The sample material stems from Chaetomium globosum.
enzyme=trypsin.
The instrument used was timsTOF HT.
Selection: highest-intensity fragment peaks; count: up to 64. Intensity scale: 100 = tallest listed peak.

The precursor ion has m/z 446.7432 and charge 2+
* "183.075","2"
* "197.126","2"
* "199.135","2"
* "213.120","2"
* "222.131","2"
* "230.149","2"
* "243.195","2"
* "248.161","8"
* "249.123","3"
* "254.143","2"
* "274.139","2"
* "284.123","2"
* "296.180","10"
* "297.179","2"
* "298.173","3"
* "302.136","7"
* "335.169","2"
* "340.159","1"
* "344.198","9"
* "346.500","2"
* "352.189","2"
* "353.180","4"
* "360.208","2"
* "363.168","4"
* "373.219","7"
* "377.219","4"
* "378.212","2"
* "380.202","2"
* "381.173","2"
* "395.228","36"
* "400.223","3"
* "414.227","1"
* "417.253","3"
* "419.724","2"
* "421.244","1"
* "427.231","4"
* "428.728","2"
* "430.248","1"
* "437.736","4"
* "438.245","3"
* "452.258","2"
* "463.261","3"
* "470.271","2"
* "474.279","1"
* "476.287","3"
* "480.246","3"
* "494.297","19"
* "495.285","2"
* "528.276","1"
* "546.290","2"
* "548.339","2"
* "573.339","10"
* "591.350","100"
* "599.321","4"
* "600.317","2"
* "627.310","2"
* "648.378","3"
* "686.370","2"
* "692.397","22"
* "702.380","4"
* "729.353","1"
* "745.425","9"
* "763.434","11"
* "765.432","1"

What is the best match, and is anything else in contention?
  (+42.01)-SATPVFTK (0.99)

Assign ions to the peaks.
b_2-H2O at 183.075 | y_2-H2O at 230.149 | y_2 at 248.161 | int FT at 249.123 | a_3 at 274.139 | b_3-H2O at 284.123 | y_5²⁺ at 296.180 | int TPV at 298.173 | b_3 at 302.136 | int PVF at 344.198 | y_7-H2O²⁺ at 373.219 | y_3-H2O at 377.219 | b_4-H2O at 381.173 | y_3 at 395.228 | precursor-H2O²⁺ at 437.736 | y_4-H2O at 476.287 | b_5-H2O at 480.246 | y_4 at 494.297 | y_5-H2O at 573.339 | y_5 at 591.350 | b_6-H2O at 627.310 | y_6 at 692.397 | y_7-H2O at 745.425 | y_7 at 763.434

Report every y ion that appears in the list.
y2, y3, y4, y5, y6 and y7.

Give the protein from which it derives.
Protein HMF1 (CHGG_00774, Q2HG80), residues 2 to 9.

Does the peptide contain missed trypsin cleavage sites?
No.

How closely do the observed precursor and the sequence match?
The computed m/z is 446.7424; the error is therefore +1.9 ppm.